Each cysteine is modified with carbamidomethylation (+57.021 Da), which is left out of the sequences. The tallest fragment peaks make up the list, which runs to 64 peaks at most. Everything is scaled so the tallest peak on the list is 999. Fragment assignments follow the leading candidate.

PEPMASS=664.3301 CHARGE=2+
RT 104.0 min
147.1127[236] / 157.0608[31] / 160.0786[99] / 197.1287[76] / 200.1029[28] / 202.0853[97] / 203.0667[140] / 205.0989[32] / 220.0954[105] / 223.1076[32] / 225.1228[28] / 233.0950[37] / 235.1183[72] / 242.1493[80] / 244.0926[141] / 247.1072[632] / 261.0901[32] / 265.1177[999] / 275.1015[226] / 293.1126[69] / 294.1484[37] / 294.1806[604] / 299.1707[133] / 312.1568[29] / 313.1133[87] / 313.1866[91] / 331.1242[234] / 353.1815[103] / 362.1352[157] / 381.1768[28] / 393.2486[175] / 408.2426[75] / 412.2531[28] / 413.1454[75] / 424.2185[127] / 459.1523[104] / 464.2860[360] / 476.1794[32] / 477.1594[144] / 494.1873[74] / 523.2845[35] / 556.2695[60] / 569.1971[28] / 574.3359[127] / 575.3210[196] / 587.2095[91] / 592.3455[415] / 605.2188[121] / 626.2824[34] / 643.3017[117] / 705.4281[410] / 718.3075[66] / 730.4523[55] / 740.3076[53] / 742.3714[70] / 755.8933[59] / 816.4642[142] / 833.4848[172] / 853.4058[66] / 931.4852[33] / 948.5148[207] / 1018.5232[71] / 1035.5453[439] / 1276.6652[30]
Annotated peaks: y1 +K = 147.11, y2 +F = 294.18, y3 +V = 393.25, y4 +A = 464.29, y5 +Q = 592.35, y6 +I = 705.43, y7 +Q = 833.48, y8 +D = 948.51, y9 +S = 1035.55, b2 +EY = 293.11, y5-NH3 = 575.32, y7-NH3 = 816.46, y8-NH3 = 931.49, y9-NH3 = 1018.52, b2-H2O = 275.10, b3-H2O = 362.14, b4-H2O = 477.16, b5-H2O = 605.22, b6-H2O = 718.31, a2 = 265.12, QA internal = 200.10, SD internal = 203.07, QI internal = 242.15, DQ internal = 244.09, QAV internal = 299.17, SDQ-H2O internal = 313.11, IQA internal = 313.19, SDQ internal = 331.12, IQAV internal = 412.25, YSDQ internal = 494.19
Call: EYSDQIQAVFK [confident]
Mods: none
Bonds covered: 9 of 10
Protein match: Uncharacterized protein (B9G79_08700, A0A1Z3N861)
Organism: Bdellovibrio bacteriovorus
Neutral mass: 1326.646 Da
Residues whose order the peaks leave open: E1-Y2

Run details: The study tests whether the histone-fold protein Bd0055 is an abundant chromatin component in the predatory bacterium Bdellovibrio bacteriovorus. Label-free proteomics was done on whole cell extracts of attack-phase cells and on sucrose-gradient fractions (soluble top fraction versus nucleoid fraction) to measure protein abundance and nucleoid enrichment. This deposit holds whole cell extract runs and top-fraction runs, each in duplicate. The sample: organism: Bdellovibrio bacteriovorus; material: cells; extract: whole cell extract; method: Q Exactive, HCD, 120 min gradient. Enzyme: trypsin. Fragmentation: HCD.